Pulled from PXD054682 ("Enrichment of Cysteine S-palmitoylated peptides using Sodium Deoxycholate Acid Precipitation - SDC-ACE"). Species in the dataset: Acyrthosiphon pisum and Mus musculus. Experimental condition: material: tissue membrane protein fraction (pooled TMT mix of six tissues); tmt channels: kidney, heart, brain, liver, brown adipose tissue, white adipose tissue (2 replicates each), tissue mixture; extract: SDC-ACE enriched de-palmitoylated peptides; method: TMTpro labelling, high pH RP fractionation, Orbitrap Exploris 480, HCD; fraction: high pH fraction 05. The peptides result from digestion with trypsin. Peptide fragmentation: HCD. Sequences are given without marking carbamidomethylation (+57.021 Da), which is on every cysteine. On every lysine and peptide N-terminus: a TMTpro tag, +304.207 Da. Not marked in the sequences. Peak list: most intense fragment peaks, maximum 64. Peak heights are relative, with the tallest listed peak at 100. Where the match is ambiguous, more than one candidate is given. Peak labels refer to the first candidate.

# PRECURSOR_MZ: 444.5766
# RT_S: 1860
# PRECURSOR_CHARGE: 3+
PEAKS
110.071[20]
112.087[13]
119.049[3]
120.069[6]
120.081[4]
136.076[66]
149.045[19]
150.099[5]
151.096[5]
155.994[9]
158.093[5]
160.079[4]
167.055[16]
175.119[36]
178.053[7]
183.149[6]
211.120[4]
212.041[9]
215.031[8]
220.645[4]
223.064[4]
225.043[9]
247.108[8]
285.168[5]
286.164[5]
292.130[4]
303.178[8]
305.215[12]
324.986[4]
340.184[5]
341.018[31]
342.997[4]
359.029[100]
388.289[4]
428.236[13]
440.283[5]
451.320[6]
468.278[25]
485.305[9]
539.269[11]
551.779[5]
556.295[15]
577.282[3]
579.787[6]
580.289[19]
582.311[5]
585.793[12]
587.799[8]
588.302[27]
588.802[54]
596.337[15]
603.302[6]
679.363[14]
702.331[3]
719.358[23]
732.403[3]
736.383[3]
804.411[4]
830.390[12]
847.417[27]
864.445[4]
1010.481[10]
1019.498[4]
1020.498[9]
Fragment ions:
  175.12 y1 +R
  736.38 y5
  864.45 y6 +Q
  468.28 b1 +Y
  596.34 b2 +Q
  158.09 y1-NH3
  428.24 y3-NH3
  556.30 y4-NH3
  719.36 y5-NH3
  847.42 y6-NH3
  440.28 a1
  112.09 immonium R-NH3
  136.08 immonium Y
  305.22 cleaved tag
Possible sequences: {"YQYQNRR": "probable"}
Modifications: only the fixed ones
Elemental formula: C52[13C]7H91N17[15N]2O16
Calculated mass: 1330.7067 Da
Precursor mass error: +1.0 ppm
Bonds covered: 3 of 6
Species: Mus musculus